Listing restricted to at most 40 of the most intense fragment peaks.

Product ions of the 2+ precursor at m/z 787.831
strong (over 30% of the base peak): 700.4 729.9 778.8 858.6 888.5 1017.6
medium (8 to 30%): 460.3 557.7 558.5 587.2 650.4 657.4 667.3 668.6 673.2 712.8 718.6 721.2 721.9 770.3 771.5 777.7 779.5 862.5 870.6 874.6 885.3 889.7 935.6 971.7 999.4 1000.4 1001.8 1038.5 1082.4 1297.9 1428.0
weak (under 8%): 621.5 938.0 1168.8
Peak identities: y4 at 558.5; y5 +D at 673.2; y7 +AN at 858.6; y8 +I at 971.7; y11^2+ +AEQ at 650.4; b9 at 1017.6; y4-H3PO4 at 460.3; y9-H3PO4 at 1001.8; b5-NH3 at 587.2; b6-NH3 at 700.4; b7-NH3 at 771.5; a8 at 874.6; b7-H2O or y6-NH3 at 770.3; prec-H2O^2+ at 778.8
Proposed peptide: QM(+15.99)AEQIANDPS(+79.97)FK (secure, 99%)
Mods: oxidation on M2 and phosphorylation on S11
Calculated monoisotopic mass: 1573.6484 Da
Matched intensity: 51%
Cleavages seen: 5 of 12
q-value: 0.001

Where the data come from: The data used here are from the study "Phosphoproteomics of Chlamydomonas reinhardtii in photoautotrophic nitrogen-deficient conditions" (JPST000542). Conditions of this sample: organism: Chlamydomonas reinhardtii; material: cells; genotype: wild type; medium: photoautotrophic, nitrogen-deficient, air with 5% CO2. Proteolysis was carried out with trypsin. Instrument | LTQ Orbitrap. Low-resolution MS/MS; allow 0.5 m/z on fragment masses.